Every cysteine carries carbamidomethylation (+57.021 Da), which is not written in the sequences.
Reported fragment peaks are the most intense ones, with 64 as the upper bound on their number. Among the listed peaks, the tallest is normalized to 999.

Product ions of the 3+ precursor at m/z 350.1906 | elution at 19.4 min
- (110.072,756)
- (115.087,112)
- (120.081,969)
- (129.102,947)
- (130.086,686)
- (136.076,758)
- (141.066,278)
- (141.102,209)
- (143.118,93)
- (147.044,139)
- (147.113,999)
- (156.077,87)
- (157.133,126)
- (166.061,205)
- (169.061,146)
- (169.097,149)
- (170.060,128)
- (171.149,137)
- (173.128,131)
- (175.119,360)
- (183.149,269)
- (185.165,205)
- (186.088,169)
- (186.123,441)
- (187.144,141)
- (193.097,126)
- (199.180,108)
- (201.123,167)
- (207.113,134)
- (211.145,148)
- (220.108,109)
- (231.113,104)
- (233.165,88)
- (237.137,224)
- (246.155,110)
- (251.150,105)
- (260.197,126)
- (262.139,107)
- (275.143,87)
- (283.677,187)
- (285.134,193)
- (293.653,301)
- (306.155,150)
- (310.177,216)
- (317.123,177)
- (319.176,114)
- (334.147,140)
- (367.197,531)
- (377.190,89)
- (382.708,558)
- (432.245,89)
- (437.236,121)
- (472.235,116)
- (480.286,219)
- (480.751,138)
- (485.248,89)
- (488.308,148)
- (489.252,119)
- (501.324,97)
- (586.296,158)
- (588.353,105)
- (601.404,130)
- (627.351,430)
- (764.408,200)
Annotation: 147.113 -> y_1, 310.177 -> y_2, 367.197 -> y_3, 480.286 -> y_4, 627.351 -> y_5, 764.408 -> y_6, 382.708 -> y_6^2+, 432.245 -> y_7^2+, 186.088 -> b_2, 129.102 -> y_1-H2O, 130.086 -> y_1-NH3, 480.751 -> y_8-NH3^2+, 169.061 -> b_2-NH3, 237.137 -> int(VH), 285.134 -> int(HF), 110.072 -> Imm-H, 120.081 -> Imm-F, 136.076 -> Imm-Y
Assignment: ANVHFIGYK (0.99)
Modifications: none | Elemental formula: C50H73N13O12 | Calculated mass: 1047.5502 Da | Precursor error: -0.2 ppm | Matched intensity: 54% | Bond coverage: 7 of 8 | Observed mass: 1047.550 Da | Order not shown by the fragments: A1-N2

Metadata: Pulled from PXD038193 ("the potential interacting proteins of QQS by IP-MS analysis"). The sample was taken from Arabidopsis thaliana. Experimental condition: material: anthers; time: flower stage 12-15; genotype: QQS overexpression (35S:QQS-Flag); extract: anti-FLAG immunoprecipitation. Digest: trypsin. The instrument was LTQ, and the fragmentation method was HCD.